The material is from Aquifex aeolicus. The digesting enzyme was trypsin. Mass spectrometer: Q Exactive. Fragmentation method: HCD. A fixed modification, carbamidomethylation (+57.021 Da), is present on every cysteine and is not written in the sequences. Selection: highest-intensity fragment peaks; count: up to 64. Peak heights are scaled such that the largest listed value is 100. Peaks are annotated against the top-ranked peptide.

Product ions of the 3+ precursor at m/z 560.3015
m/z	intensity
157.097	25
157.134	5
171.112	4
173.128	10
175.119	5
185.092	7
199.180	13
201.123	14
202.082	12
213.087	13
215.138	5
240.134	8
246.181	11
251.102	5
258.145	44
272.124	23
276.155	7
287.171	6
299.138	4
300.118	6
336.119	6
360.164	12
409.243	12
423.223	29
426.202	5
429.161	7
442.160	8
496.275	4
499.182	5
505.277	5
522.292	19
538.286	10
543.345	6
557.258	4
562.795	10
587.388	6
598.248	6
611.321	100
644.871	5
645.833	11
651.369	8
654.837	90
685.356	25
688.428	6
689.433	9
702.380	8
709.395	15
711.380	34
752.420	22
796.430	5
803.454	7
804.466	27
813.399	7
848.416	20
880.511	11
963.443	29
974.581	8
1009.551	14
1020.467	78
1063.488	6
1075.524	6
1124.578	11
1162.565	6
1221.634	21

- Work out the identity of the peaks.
  y2 (246.181) | y3 (409.243) | y4 (538.286) | y5 (651.369) | y6 (752.420) | y7 (880.511) | y8 (1009.551) | y8 2+ (505.277) | y9 (1124.578) | y9 2+ (562.795) | y10 (1221.634) | y10 2+ (611.321) | y11 2+ (654.837) | y12 2+ (711.380) | y14 2+ (796.430) | b3 (258.145) | y8-H2O 2+ (496.275) | y11-H2O 2+ (645.833) | y12-H2O 2+ (702.380) | b3-H2O (240.134) | int GI (171.112) | int IS-CO (173.128) | int SP (185.092) | int IS (201.123) | int PD (213.087) | int TI (215.138) | int SPD (300.118) | int SPDE (429.161)

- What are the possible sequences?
  SGIISPDEKTIEYVK (secure, 99%)
Probable second peptide in the scan: VGDYYVFEK [z=2] - b2 (157.097) | b3 (272.124) | y2 (276.155) | y3 (423.223) | y4 (522.292) | b5 (598.248) | y5 (685.356) | y6 (848.416) | y7 (963.443) | y8 (1020.467)